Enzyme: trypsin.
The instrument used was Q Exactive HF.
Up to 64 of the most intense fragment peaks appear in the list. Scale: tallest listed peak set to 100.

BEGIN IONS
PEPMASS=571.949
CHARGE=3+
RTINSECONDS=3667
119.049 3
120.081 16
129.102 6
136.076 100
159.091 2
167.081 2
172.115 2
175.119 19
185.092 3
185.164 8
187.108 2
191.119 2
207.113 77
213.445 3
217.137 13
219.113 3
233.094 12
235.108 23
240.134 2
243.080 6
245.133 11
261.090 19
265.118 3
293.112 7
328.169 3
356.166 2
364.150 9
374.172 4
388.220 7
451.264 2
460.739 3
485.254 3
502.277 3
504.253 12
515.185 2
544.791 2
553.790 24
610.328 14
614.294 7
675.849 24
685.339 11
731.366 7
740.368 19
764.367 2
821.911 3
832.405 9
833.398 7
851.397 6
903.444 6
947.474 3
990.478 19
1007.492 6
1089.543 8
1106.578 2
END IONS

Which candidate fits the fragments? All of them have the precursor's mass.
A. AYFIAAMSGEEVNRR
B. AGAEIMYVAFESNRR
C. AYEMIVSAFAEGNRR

C, sequence AYEMIVSAFAEGNRR. b and y ions matched: 4 for A, 2 for B and 13 for C.

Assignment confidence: firm, 99%
Peak assignments:
- 120.081: immonium F
- 136.076: immonium Y
- 175.119: y1
- 187.108: int. VS
- 191.119: int. AF-CO
- 207.113: a2
- 217.137: int. MI-CO
- 219.113: int. AF
- 233.094: int. EM-CO
- 235.108: b2
- 243.080: int. EM-H2O
- 245.133: int. MI
- 261.090: int. EM
- 265.118: int. YE-CO
- 293.112: int. YE
- 356.166: int. EMI-H2O
- 364.150: b3
- 374.172: int. EMI
- 460.739: y8++
- 485.254: y4-NH3
- 502.277: y4
- 504.253: y9++
- 544.791: y10-H2O++
- 553.790: y10++
- 610.328: y11++
- 614.294: y5-NH3
- 675.849: y12++
- 685.339: y6-NH3
- 731.366: y13-H2O++
- 740.368: y13++
- 821.911: y14++
- 832.405: y7-NH3
- 903.444: y8-NH3
- 990.478: y9-NH3
- 1007.492: y9
- 1089.543: y10-NH3
- 1106.578: y10